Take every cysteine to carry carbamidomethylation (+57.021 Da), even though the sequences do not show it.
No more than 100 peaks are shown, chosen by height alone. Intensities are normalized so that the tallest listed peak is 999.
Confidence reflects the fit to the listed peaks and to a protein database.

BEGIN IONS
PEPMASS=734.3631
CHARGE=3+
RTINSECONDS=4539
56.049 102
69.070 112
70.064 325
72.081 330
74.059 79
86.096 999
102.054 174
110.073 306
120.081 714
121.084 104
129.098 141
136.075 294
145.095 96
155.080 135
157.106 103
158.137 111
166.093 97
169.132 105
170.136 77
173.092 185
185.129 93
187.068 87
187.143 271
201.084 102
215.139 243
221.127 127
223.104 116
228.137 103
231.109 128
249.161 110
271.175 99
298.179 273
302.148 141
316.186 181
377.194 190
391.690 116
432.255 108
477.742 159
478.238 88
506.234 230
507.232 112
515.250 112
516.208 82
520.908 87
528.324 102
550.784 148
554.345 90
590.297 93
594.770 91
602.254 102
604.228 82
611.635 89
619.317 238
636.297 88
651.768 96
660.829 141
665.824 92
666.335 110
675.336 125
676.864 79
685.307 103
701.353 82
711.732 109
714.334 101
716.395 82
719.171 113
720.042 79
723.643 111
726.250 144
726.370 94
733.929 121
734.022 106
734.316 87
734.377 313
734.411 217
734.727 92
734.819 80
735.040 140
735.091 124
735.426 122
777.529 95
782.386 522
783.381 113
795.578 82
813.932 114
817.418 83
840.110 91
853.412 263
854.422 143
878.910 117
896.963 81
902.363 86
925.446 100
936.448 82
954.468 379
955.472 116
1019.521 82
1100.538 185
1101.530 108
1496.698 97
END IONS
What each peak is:
- 377.194: y3 +AMR
- 506.234: y4 +E
- 619.317: y5 +L
- 782.386: y6 +Y
- 391.690: y6^2+
- 853.412: y7 +A
- 954.468: y8 +T
- 477.742: y8^2+
- 215.139: b2 +LT
- 316.186: b3 +T
- 1100.538: b11
- 157.106: y1-18
- 936.448: y8-18
- 298.179: b3-18
- 187.143: a2
- 145.095: int(TA-28)
- 155.080: int(TA-18)
- 173.092: int(TA)
- 201.084: int(AE)
- 72.081: Imm-V
- 74.059: Imm-T
- 86.096: Imm-L/I
- 102.054: Imm-E
- 120.081: Imm-F
- 136.075: Imm-Y
- 121.084: Imm-F M+1
- 507.232: y4 M+1
- 854.422: y7 M+1
- 955.472: y8 M+1
Top candidate: LTTLVDADAEAFTAYLEAMR
How sure: 99%
Mods: none; Chemical formula: C97H153N23O33S; Calculated mass: 2200.0722 Da; Precursor mass error: -2.1 ppm; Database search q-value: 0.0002; Source protein: Formimidoyltransferase-cyclodeaminase (FTCD, O95954); Location: 405-424; Protein's organism: Homo sapiens; Measured neutral mass: 2200.067 Da; Residues the ladder does not order: L1-T2, L4-A11, A18-R20

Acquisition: The sample under study is from Homo sapiens. The sample: material: kidney explant tissue (formalin-fixed paraffin-embedded); clinical group: non-diabetic control. The digestion used trypsin. Precursors were fragmented using CID; instrument: 6550 iFunnel Q-TOF LC/MS.